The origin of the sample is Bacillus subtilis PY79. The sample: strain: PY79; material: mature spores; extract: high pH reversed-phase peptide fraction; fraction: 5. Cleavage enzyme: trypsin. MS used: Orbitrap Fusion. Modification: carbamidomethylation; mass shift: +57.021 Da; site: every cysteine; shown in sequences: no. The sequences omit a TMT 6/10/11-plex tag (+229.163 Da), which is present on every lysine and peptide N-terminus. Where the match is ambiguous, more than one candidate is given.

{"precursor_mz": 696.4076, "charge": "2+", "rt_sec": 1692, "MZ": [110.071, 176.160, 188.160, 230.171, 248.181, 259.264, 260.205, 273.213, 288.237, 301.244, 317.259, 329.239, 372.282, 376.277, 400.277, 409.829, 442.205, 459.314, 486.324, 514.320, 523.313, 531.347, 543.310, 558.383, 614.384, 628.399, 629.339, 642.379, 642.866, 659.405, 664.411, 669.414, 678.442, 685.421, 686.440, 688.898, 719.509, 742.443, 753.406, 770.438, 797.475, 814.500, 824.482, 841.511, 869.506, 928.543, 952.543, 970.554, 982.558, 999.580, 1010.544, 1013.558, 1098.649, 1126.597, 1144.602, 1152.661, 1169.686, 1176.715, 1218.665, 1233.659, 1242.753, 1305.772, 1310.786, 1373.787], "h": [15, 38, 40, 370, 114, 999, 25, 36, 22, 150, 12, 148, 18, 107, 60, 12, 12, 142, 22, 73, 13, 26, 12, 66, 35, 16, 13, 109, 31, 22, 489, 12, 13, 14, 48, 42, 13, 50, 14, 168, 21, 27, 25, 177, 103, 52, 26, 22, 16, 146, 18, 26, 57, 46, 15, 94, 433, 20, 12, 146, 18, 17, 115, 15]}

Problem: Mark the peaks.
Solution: {"230.171": "whole tag", "301.244": "a1", "329.239": "b1", "372.282": "a2", "376.277": "y1", "400.277": "b2", "459.314": "y2-CH4SO", "486.324": "a3", "514.320": "b3", "523.313": "y2", "558.383": "y3-CH4SO", "614.384": "a4", "642.379": "b4", "664.411": "precursor-CH4SO++", "686.440": "y4-CH4SO", "742.443": "a5", "753.406": "b5-NH3", "770.438": "b5", "814.500": "y5-CH4SO", "841.511": "a6", "869.506": "b6", "928.543": "y6-CH4SO", "952.543": "b7-CH4SO", "999.580": "y7-CH4SO"}

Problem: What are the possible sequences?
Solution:
  VANQQVM[+15.9949]K (firm)

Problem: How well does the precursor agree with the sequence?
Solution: The calculated m/z equals 696.4077; accordingly, the error equals -0.1 ppm.

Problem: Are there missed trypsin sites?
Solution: None present.

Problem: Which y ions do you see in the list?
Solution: y1 and y2.

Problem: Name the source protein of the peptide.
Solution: Large ribosomal subunit protein bL20 (rplT, P55873), residues 34 to 41.